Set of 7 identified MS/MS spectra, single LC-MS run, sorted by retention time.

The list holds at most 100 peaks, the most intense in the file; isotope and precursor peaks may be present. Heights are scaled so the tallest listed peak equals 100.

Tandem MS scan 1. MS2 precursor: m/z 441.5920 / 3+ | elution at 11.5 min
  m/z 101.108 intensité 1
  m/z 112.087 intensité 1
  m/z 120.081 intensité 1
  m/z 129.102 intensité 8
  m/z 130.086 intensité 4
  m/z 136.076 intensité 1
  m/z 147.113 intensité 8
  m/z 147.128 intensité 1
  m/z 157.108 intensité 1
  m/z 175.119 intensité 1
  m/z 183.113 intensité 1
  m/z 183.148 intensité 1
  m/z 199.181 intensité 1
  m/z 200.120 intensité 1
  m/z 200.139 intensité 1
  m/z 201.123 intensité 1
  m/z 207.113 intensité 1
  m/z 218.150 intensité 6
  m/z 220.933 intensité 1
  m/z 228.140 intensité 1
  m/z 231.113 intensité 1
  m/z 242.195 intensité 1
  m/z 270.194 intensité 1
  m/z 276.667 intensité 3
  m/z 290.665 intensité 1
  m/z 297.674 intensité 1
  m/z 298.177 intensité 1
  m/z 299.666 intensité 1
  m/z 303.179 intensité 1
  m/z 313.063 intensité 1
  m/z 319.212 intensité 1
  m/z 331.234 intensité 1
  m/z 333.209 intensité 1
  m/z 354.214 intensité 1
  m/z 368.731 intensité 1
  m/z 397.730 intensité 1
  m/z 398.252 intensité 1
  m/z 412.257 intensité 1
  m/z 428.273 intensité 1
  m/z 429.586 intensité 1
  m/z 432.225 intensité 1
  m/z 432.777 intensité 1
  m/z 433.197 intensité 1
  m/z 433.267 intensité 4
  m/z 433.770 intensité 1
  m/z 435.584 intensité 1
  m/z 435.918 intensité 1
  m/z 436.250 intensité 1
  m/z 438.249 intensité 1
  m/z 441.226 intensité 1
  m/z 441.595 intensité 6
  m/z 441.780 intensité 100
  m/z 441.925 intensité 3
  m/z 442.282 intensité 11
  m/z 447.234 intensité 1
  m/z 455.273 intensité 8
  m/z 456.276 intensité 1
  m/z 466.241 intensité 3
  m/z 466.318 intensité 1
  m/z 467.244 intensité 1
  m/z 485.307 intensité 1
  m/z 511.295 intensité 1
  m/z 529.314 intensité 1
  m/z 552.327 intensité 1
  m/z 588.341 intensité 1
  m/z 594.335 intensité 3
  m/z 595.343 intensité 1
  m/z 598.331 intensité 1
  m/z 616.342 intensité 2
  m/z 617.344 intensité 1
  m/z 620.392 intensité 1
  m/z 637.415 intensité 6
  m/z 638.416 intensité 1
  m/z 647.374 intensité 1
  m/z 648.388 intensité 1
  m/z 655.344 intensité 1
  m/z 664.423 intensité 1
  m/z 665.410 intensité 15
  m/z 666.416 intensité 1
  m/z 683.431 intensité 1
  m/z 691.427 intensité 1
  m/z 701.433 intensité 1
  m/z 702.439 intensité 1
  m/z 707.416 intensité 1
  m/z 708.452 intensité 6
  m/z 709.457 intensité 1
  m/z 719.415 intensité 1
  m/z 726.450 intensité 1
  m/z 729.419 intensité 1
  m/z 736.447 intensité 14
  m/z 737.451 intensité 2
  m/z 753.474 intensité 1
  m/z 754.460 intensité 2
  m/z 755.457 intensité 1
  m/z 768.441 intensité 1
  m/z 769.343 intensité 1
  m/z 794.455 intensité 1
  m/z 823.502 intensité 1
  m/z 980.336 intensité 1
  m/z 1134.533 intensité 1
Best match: RLTGTSLKYQR 0.90
Cleavages seen: 7 of 10
Organism: Cellulophaga lytica
Marked peaks: y1 at 175.119; y2 at 303.179; y3 at 466.241; y4 at 594.335; y4++ at 297.674; y5 at 707.416; y5++ at 354.214; y6 at 794.455; y6++ at 397.730; b2 at 270.194; b5 at 529.314; b6 at 616.342; b7 at 729.419; y1-H2O at 157.108; b5-H2O at 511.295; b6-H2O at 598.331; b6-H2O++ at 299.666; a2 at 242.195; a7 at 701.433; prec-H2O+++ at 435.584; K immonium at 101.108; R-NH3 immonium at 112.087; Y immonium at 136.076; y4++ M+1 at 298.177; prec-H2O+++ M+1 at 435.918; prec-H2O+++ M+2 at 436.250; y3 M+1 at 467.244; y4 M+1 at 595.343; b6 M+1 at 617.344; a7 M+1 at 702.439
Probably co-isolated: RLQGPLAK (2+), giving y1 at 147.113; y2 at 218.150; y3 at 331.234; b3 at 398.252; b4 at 455.273; y5 at 485.307; b5 at 552.327; b6 at 665.410; y7 at 726.450; b7 at 736.447

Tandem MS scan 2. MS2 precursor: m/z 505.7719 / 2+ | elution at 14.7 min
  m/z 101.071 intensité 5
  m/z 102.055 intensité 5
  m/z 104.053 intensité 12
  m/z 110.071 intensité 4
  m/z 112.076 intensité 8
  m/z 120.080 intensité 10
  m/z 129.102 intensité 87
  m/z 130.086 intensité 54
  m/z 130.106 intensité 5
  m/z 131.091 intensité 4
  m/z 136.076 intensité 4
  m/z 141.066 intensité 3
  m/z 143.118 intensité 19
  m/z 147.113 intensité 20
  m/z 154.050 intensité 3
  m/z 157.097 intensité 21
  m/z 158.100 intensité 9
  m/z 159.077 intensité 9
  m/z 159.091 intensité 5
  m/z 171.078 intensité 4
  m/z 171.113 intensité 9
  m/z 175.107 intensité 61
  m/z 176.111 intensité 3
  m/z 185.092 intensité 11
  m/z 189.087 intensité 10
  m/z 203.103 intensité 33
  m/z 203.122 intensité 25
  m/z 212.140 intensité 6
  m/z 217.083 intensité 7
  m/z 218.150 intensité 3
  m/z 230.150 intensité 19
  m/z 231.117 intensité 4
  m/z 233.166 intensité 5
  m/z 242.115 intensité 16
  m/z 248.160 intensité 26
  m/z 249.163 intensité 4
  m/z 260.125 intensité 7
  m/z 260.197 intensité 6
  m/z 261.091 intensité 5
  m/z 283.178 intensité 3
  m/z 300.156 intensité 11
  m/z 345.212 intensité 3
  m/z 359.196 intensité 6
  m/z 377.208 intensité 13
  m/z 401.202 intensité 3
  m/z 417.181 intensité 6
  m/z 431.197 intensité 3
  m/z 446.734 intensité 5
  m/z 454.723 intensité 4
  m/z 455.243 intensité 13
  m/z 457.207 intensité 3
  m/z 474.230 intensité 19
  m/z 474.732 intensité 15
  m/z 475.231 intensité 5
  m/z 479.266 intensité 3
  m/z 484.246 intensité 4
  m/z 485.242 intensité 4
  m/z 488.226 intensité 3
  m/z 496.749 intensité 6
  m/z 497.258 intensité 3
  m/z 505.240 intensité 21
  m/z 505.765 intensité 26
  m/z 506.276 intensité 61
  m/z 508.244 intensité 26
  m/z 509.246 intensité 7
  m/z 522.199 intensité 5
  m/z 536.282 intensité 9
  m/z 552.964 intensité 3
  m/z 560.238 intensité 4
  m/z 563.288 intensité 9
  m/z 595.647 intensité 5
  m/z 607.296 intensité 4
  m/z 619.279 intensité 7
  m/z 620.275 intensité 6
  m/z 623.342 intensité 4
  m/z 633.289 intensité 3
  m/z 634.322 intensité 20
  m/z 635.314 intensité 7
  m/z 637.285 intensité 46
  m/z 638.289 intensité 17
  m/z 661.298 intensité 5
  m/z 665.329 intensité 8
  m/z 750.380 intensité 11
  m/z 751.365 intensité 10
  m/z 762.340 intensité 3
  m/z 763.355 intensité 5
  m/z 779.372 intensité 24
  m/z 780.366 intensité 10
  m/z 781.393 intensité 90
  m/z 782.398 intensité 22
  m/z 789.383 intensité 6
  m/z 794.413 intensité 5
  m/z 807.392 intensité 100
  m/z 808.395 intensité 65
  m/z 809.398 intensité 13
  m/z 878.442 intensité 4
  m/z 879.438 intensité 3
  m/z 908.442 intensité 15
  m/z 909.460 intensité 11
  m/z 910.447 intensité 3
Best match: TKFAC[+71.0371]ELK 0.90
Organism: Cellulophaga lytica
Marked peaks: y1 at 147.113; y2 at 260.197; y4 at 563.288; y5 at 634.322; y6 at 781.393; y7++ at 455.243; b2 at 230.150; y1-H2O at 129.102; y1-NH3 at 130.086; y7-NH3++ at 446.734; b2-H2O at 212.140; prec-NH3++ at 497.258; internal C[+71.0371]EL at 417.181; internal FAC[+71.0371]E at 522.199; E immonium at 102.055; F immonium at 120.080; y1-H2O M+1 at 130.106; y1-NH3 M+1 at 131.091; y6 M+1 at 782.398
Probably co-isolated: TTGIEMETK (2+), giving b2 at 203.103; y2 at 248.160; b3 at 260.125; y4 at 508.244; b6 at 633.289; y5 at 637.285; y7 at 807.392; y8 at 908.442

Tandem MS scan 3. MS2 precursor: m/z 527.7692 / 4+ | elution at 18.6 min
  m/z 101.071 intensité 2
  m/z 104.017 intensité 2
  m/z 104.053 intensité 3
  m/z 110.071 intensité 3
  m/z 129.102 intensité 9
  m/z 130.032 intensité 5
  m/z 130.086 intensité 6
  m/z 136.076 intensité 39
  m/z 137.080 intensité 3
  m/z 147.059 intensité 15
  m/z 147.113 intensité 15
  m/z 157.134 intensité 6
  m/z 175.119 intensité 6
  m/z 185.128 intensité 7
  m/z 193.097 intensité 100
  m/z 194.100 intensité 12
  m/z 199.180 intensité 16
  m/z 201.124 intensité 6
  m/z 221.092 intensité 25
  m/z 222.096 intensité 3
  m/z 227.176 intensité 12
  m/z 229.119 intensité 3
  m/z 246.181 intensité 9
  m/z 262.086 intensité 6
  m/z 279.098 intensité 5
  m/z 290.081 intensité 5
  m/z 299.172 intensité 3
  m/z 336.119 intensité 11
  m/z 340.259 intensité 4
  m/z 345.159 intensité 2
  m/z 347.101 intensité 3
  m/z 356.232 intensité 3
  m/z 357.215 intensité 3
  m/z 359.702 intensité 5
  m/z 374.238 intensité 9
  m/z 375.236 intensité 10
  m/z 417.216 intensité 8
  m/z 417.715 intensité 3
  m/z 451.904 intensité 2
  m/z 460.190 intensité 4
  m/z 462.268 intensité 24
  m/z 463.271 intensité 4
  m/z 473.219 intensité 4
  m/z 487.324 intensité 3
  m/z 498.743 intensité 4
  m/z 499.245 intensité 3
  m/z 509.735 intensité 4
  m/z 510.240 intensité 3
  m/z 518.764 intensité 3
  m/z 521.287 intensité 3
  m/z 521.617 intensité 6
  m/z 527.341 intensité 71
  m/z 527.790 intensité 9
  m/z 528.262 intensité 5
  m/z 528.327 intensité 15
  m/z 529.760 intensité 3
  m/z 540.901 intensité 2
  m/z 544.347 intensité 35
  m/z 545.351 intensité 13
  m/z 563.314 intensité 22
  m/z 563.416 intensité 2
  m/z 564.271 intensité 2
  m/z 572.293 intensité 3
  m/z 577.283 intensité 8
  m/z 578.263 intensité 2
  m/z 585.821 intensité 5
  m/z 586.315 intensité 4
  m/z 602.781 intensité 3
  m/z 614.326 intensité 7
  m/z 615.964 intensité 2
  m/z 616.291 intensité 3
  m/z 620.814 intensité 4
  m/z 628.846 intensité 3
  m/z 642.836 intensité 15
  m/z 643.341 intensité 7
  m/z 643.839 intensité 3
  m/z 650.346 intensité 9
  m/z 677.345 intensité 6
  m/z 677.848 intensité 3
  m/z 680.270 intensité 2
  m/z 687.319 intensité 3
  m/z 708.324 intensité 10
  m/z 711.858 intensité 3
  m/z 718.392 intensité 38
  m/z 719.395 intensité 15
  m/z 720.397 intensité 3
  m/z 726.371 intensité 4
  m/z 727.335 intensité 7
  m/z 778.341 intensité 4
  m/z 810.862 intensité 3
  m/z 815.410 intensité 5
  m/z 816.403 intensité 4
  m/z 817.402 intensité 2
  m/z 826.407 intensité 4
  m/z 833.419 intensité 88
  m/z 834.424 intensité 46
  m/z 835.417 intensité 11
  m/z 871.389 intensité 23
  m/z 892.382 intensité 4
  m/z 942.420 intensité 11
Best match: LLILHADHEQNC[+71.0371]STSTVR 0.90
Organism: Cellulophaga lytica
Marked peaks: y1 at 175.119; y3 at 375.236; y4 at 462.268; y5 at 563.314; y6 at 650.346; b2 at 227.176; b3 at 340.259; b10++ at 585.821; b11++ at 642.836; a2 at 199.180; Q immonium at 101.071; H immonium at 110.071; y4 M+1 at 463.271; b11++ M+1 at 643.341; b11++ M+2 at 643.839

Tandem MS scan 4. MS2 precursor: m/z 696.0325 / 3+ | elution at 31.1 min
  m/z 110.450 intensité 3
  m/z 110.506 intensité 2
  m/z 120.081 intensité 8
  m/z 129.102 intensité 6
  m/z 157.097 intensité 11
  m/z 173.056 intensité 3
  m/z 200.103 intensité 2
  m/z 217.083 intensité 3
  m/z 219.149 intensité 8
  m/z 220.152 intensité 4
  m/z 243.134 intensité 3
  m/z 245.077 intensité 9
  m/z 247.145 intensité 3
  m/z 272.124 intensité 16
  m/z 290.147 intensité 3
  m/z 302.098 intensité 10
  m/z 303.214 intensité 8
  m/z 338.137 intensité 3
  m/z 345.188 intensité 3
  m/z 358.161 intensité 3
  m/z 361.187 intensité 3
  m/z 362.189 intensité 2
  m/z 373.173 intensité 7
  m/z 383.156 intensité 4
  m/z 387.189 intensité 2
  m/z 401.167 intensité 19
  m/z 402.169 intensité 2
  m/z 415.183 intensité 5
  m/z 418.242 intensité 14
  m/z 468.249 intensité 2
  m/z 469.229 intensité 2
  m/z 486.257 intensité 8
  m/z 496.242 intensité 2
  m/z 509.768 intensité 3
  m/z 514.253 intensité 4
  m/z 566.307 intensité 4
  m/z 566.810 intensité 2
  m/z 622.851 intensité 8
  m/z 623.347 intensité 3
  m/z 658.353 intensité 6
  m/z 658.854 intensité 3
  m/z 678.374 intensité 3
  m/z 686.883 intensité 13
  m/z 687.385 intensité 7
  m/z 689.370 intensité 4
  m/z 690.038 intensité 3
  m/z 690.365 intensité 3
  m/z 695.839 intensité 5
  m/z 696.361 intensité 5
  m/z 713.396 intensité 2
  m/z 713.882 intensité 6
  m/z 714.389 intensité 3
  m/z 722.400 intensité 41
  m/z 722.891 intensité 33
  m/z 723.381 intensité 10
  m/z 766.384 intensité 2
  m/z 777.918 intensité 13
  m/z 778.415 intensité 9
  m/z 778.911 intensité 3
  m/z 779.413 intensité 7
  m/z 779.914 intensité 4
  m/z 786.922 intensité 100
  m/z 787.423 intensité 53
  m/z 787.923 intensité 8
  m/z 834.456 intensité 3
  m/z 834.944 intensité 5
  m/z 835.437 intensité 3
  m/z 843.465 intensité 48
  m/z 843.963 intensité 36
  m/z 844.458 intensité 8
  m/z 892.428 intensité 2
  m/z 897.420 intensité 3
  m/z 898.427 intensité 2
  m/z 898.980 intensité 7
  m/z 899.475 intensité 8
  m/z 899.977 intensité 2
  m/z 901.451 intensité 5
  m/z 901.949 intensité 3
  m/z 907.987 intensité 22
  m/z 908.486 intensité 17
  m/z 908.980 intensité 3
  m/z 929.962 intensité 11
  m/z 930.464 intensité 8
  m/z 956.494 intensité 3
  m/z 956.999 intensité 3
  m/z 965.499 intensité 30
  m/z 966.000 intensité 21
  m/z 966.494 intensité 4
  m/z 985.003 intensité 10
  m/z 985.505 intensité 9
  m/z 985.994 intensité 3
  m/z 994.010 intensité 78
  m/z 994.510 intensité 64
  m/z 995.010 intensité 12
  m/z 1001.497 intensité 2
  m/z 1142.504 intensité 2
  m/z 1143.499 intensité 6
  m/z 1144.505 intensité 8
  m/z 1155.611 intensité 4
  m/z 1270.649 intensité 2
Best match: VGDEIEAQILTLDRDDRK 0.99
Cleavages seen: 13 of 17
Organism: Cellulophaga lytica
Marked peaks: y2 at 303.214; y3 at 418.242; y5 at 689.370; y5++ at 345.188; y8++ at 509.768; y9++ at 566.307; y10++ at 622.851; y11++ at 686.883; y12++ at 722.400; y13++ at 786.922; y14++ at 843.465; y15++ at 907.987; y16++ at 965.499; y17++ at 994.010; b2 at 157.097; b3 at 272.124; b4 at 401.167; b5 at 514.253; y8-NH3 at 1001.497; y11-NH3++ at 678.374; y12-H2O++ at 713.396; y12-NH3++ at 713.882; y13-H2O++ at 777.918; y14-H2O++ at 834.456; y14-NH3++ at 834.944; y15-H2O++ at 898.980; y16-H2O++ at 956.494; y17-H2O++ at 985.003; b4-H2O at 383.156; b5-H2O at 496.242; a2 at 129.102; a4 at 373.173; a5 at 486.257; internal GD at 173.056; internal AQ at 200.103; internal DE-CO at 217.083; internal EI at 243.134; internal DE at 245.077; internal GDE at 302.098; internal DEI at 358.161; internal GDEI at 415.183; b4 M+1 at 402.169; y9++ M+1 at 566.810; y10++ M+1 at 623.347; y11++ M+1 at 687.385; y12-NH3++ M+1 at 714.389; y13-H2O++ M+1 at 778.415; y13-H2O++ M+2 at 778.911; y13++ M+1 at 787.423; y13++ M+2 at 787.923; y14++ M+1 at 843.963; y14++ M+2 at 844.458; y15-H2O++ M+1 at 899.475; y15-H2O++ M+2 at 899.977; y15++ M+1 at 908.486; y15++ M+2 at 908.980; y16-H2O++ M+1 at 956.999; y16++ M+1 at 966.000; y16++ M+2 at 966.494; y17-H2O++ M+1 at 985.505; y17++ M+1 at 994.510; y17++ M+2 at 995.010

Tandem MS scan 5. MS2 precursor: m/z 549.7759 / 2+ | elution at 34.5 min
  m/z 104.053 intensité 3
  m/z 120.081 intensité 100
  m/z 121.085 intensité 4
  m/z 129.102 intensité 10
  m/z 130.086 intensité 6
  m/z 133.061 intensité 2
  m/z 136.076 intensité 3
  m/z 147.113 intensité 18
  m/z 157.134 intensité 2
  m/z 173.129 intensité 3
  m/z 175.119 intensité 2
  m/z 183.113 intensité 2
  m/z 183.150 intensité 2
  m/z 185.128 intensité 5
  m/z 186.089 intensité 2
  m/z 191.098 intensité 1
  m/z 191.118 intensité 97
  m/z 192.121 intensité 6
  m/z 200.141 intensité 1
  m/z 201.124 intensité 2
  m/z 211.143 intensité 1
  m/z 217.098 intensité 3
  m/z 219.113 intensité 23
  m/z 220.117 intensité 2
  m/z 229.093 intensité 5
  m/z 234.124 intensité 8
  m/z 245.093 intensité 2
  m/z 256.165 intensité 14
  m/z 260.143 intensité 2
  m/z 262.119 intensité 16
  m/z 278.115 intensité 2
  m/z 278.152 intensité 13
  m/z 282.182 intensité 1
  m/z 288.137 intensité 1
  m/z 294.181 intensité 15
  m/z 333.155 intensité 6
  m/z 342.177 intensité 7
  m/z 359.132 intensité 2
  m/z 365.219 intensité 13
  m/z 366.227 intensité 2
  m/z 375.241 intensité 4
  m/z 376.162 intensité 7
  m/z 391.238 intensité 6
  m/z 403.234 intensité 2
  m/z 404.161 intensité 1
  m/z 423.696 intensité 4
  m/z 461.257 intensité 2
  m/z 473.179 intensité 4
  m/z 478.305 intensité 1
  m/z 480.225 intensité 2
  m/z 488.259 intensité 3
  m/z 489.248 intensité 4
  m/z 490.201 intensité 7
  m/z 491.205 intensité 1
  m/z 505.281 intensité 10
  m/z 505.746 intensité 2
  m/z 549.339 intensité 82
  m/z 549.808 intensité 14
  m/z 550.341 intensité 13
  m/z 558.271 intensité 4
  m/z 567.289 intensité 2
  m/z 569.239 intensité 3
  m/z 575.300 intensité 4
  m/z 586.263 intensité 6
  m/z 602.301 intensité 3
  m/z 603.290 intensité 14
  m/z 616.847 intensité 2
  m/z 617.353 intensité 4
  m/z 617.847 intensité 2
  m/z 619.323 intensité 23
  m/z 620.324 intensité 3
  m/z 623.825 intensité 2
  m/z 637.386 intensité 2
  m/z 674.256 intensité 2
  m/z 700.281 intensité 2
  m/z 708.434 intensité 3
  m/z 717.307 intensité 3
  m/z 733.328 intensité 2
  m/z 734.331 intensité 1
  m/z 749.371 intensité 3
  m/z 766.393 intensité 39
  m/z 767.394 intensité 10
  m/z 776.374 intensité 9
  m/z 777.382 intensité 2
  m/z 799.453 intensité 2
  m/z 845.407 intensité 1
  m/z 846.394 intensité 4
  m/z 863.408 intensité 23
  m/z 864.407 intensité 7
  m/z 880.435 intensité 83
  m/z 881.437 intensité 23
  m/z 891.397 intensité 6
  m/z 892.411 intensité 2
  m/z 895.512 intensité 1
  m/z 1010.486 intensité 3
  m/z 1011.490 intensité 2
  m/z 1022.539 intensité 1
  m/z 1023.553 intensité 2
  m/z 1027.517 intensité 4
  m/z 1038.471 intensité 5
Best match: AFNFNNLMK 0.99
Cleavages seen: 7 of 8
Organism: Cellulophaga lytica
Marked peaks: y1 at 147.113; y2 at 278.152; y3 at 391.238; y4 at 505.281; y5 at 619.323; y6 at 766.393; y7 at 880.435; b2 at 219.113; b3 at 333.155; b4 at 480.225; y1-H2O at 129.102; y1-NH3 at 130.086; y2-H2O at 260.143; y4-NH3 at 488.259; y5-NH3 at 602.301; y6-NH3 at 749.371; y7-NH3 at 863.408; y8-NH3 at 1010.486; y8-NH3++ at 505.746; a2 at 191.118; internal NN at 229.093; internal FN-CO at 234.124; internal FN at 262.119; internal NNL at 342.177; internal NFN at 376.162; internal FNNL at 489.248; M immonium at 104.053; F immonium at 120.081; F immonium M+1 at 121.085; a2 M+1 at 192.121; b2 M+1 at 220.117; y5 M+1 at 620.324; y6 M+1 at 767.394; y7-NH3 M+1 at 864.407; y7 M+1 at 881.437; y8-NH3 M+1 at 1011.490

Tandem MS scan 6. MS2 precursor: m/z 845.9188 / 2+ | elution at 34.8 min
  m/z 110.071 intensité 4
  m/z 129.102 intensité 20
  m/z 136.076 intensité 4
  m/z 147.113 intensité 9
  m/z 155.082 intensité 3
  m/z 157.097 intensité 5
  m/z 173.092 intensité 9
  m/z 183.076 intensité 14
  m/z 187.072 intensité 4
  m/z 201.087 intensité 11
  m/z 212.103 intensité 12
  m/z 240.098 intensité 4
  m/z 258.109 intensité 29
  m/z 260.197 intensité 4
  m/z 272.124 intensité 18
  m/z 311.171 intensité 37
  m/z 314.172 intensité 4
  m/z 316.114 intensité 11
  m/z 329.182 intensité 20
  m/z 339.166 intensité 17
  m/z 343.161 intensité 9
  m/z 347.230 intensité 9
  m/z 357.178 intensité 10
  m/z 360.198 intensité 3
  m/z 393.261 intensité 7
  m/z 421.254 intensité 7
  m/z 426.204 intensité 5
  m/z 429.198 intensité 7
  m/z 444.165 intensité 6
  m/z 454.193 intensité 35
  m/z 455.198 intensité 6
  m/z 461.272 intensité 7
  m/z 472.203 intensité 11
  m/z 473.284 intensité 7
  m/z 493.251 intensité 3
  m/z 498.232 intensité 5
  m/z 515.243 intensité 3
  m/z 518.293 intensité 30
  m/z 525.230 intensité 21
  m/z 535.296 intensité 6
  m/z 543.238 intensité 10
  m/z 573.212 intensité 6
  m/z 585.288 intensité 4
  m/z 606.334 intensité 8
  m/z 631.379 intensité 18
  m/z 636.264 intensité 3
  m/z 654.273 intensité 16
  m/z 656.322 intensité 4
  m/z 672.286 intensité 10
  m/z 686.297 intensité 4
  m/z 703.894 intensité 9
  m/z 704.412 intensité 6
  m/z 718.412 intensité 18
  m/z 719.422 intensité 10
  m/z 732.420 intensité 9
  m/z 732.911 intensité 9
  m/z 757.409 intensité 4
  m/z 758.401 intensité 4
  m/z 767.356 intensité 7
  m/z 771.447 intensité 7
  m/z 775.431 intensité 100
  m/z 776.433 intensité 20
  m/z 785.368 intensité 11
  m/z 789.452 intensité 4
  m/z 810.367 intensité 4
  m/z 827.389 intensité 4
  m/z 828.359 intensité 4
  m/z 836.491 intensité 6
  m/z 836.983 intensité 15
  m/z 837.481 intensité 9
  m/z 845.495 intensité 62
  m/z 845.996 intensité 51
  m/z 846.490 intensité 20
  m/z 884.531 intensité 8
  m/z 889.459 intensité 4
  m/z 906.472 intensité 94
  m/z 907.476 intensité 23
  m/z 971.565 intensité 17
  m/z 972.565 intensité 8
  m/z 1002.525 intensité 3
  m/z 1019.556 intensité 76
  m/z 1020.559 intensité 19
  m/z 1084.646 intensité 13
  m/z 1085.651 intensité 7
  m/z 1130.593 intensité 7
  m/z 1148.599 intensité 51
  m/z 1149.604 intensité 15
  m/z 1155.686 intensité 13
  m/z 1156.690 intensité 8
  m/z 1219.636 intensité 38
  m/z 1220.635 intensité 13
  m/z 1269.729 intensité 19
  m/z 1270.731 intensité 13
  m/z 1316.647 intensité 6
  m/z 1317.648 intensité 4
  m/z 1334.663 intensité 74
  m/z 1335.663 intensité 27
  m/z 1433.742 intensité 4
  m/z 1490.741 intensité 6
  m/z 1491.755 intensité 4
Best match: EAGVDAELMGSLGNSIK 0.99
Cleavages seen: 15 of 16
Organism: Cellulophaga lytica
Marked peaks: y1 at 147.113; y2 at 260.197; y3 at 347.230; y4 at 461.272; y5 at 518.293; y6 at 631.379; y7 at 718.412; y8 at 775.431; y9 at 906.472; y10 at 1019.556; y11 at 1148.599; y12 at 1219.636; y13 at 1334.663; y14 at 1433.742; y15 at 1490.741; b2 at 201.087; b3 at 258.109; b4 at 357.178; b5 at 472.203; b6 at 543.238; b7 at 672.286; b8 at 785.368; y1-H2O at 129.102; y8-NH3 at 758.401; y10-NH3 at 1002.525; y11-H2O at 1130.593; y13-H2O at 1316.647; b2-H2O at 183.076; b3-H2O at 240.098; b4-H2O at 339.166; b5-H2O at 454.193; b6-H2O at 525.230; b7-H2O at 654.273; b8-H2O at 767.356; a2 at 173.092; a4 at 329.182; a6 at 515.243; internal GV at 157.097; internal DA at 187.072; internal GVD at 272.124; internal AEL at 314.172; internal DAE at 316.114; internal AGVD at 343.161; internal DAEL at 429.198; b5-H2O M+1 at 455.198; y8 M+1 at 776.433; y9 M+1 at 907.476; y10 M+1 at 1020.559; y11 M+1 at 1149.604; y12 M+1 at 1220.635; y13-H2O M+1 at 1317.648; y13 M+1 at 1335.663; y15 M+1 at 1491.755
Probably co-isolated: LLGHNALSLNAILANR (2+), giving y3 at 360.198; b4 at 421.254; y4 at 473.284; b5 at 535.296; b6 at 606.334; b7 at 719.422; y7 at 771.447; y8 at 884.531; y9 at 971.565; y10 at 1084.646; y11 at 1155.686; y12 at 1269.729

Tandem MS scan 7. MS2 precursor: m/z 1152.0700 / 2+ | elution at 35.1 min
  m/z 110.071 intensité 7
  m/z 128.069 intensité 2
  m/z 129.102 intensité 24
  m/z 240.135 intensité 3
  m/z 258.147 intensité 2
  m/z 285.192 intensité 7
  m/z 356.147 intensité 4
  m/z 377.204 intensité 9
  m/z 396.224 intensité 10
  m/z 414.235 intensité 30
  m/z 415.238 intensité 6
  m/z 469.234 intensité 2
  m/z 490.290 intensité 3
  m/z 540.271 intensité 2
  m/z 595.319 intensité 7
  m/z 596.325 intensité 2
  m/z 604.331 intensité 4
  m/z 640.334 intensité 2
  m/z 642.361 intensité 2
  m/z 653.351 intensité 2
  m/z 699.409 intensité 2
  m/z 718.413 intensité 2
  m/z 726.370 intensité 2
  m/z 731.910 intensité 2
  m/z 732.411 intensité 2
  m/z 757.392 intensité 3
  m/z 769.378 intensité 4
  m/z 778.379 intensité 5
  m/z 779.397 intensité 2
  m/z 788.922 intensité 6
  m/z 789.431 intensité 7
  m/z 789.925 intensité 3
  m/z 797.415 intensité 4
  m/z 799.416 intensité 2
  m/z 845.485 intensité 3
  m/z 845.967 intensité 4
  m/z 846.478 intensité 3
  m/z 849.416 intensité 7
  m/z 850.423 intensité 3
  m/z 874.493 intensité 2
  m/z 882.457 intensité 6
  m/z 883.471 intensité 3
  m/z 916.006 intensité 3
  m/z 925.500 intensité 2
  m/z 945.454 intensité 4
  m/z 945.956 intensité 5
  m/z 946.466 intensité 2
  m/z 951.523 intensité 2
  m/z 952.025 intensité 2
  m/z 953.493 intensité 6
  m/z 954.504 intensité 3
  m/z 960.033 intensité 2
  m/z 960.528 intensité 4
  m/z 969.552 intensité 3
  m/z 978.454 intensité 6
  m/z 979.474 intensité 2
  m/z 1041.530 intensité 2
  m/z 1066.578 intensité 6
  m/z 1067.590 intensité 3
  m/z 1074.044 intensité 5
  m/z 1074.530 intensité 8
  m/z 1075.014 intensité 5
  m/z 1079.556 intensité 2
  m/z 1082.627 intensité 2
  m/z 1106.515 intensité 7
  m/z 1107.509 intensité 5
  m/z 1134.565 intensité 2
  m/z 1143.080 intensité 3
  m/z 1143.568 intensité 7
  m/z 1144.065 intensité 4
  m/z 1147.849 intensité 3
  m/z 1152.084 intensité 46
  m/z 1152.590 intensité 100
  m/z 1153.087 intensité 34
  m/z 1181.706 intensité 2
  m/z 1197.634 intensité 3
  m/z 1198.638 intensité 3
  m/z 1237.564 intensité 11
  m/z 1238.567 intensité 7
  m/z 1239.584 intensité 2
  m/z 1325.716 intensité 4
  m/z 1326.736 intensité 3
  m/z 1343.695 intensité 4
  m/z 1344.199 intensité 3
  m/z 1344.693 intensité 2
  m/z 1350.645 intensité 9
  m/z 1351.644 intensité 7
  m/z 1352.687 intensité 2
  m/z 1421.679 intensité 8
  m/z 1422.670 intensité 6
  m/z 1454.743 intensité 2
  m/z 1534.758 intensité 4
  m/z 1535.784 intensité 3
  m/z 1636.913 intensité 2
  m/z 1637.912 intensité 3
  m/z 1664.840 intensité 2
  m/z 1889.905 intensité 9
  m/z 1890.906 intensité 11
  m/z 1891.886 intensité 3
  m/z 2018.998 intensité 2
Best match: GVKEPEELALMQEAC[+71.0371]NITEK 0.90
Organism: Cellulophaga lytica
Marked peaks: y3 at 377.204; y4 at 490.290; y5 at 604.331; y6 at 778.379; y7 at 849.416; y8 at 978.454; y9 at 1106.515; y10 at 1237.564; y11 at 1350.645; y12 at 1421.679; y13 at 1534.758; y16 at 1889.905; y16++ at 945.454; b3 at 285.192; b4 at 414.235; b6 at 640.334; b7 at 769.378; b8 at 882.457; b9 at 953.493; b10 at 1066.578; b11 at 1197.634; b13 at 1454.743; y2-H2O at 258.147; b4-H2O at 396.224; a2 at 129.102; a9 at 925.500; prec-H2O++ at 1143.080; prec-NH3++ at 1143.568; internal EPE at 356.147; internal PEEL at 469.234; internal PEELA at 540.271; internal PEELAL at 653.351; b4 M+1 at 415.238; y7 M+1 at 850.423; y16++ M+1 at 945.956; b9 M+1 at 954.504; b10 M+1 at 1067.590; y9 M+1 at 1107.509; prec-NH3++ M+1 at 1144.065; b11 M+1 at 1198.638; y10 M+1 at 1238.567; y11 M+1 at 1351.644; y16 M+1 at 1890.906

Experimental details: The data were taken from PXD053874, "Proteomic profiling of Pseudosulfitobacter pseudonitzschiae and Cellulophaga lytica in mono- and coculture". Species in the dataset: Cellulophaga lytica and Pseudosulfitobacter pseudonitzschiae. Experimental condition: material: cells from agar colonies; medium: RMAR agar (1.2% agar). Protein digestion was performed with trypsin. Instrument: Orbitrap Exploris 480, HCD.